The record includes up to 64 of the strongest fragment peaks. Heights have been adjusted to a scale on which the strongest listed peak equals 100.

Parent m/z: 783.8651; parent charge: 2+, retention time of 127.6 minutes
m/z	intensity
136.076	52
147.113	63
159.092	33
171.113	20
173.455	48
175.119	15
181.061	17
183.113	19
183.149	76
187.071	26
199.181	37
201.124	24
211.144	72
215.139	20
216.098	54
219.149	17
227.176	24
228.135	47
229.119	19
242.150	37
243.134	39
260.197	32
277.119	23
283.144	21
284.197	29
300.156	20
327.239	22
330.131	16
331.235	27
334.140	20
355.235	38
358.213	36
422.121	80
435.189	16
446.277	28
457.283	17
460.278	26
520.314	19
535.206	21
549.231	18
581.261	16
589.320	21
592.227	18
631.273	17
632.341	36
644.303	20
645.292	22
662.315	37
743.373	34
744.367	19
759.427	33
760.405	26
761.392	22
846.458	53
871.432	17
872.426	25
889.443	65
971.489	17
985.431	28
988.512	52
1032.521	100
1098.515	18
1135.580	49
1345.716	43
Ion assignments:
- y1, 147.113
- y2, 260.197
- y3, 331.235
- y4, 460.278
- y5, 589.320
- y7, 759.427
- y8, 846.458
- y10, 1032.521
- b3, 422.121
- b4, 535.206
- b5, 592.227
- internal-LGE, 300.156
- internal-EEA, 330.131
Top hit: C(pyrocam)FMLGESGLEEALK 60%; C(pyrocam)FMIGESGLEEALK 10%
Measured neutral mass: 1565.716 Da

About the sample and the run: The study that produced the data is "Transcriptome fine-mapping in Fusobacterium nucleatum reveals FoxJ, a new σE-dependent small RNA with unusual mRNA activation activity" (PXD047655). The sample derives from Fusobacterium nucleatum subsp. nucleatum ATCC 23726. The sample: strain: ATCC 23726; material: cells; genome: NZ_CP028109.1. The proteins were cleaved with trypsin. Instrument = Orbitrap Fusion; fragmentation = HCD.